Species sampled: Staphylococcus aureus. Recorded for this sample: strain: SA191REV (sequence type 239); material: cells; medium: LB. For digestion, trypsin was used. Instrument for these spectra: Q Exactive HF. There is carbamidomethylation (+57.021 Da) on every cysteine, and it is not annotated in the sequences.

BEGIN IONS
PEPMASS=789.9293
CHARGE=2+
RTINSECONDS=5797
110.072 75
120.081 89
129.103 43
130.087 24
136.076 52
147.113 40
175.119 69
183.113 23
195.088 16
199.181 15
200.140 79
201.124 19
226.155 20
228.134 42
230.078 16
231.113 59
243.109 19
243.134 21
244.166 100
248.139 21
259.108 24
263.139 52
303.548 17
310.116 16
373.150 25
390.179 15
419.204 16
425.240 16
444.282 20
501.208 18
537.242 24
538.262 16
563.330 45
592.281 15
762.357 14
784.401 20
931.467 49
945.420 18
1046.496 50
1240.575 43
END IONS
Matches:
* QFNQYVLEISLPK: 90%
Formula: C74H115N17O21; Calculated monoisotopic mass: 1577.8453 Da; Error: -0.8 ppm; Cleavages seen: 4 of 12
What each peak is: 244.166 y2, 120.081 F immonium, 136.076 Y immonium, 129.103 y1-18, 147.113 y1, 373.150 b3-17, 130.087 y1-17, 259.108 b2-17, 248.139 a2, 444.282 y4, 226.155 y2-18, 501.208 b4-17, 390.179 b3, 762.357 b6-18